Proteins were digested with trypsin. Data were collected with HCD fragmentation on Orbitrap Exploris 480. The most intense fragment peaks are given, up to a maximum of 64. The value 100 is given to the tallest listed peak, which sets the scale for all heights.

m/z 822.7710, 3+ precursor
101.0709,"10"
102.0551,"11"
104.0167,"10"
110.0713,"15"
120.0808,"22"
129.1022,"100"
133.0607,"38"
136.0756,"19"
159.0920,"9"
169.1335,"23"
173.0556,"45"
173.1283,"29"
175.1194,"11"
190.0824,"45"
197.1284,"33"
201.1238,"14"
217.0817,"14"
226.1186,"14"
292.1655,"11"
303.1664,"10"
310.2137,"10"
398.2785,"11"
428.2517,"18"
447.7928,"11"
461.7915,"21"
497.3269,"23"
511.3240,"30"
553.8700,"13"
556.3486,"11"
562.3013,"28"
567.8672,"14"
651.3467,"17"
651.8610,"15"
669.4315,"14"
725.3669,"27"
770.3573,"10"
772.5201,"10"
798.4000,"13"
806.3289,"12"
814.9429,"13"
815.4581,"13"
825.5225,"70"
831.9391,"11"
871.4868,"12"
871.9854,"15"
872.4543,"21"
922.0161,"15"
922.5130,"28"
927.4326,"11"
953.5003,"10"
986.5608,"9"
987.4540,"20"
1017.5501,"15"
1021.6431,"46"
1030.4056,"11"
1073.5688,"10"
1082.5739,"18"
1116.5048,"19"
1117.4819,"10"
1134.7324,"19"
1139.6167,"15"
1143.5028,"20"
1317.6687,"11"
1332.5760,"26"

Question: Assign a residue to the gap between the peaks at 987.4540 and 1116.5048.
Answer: For a gap of 129.0508, the match is glutamate (E), with residue mass 129.0426.

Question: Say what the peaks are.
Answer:
ion	m/z
b8	825.52
b10	1021.64
y2-NH3	173.06
y2	190.08
y1	133.06
int. VP	197.13
b10^2	511.32
int. IS-CO	173.13
y5	562.30
y6	725.37
y11	1332.58
int. VP-CO	169.13
F immonium	120.08
b9^2	461.79
y8	987.45
y9	1116.50
Y immonium	136.08
b11	1134.73
b4	428.25
b19^2	1082.57
int. SE	217.08
b6	669.43
b11^2	567.87
b2-H2O	226.12
int. IS	201.12
b5	556.35
E immonium	102.06
int. KLGV	398.28
int. YK	292.17
y3	303.17
b19-H2O^2	1073.57
int. PVI	310.21

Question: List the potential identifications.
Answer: DKALKLGVPVISEEDFYKMIGN
How sure: confident, 98%

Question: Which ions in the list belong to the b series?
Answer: b4, b5, b6, b8, b9, b10, b11 and b19.

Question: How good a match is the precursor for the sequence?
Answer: Theory gives m/z 822.7698; the error is then +1.4 ppm.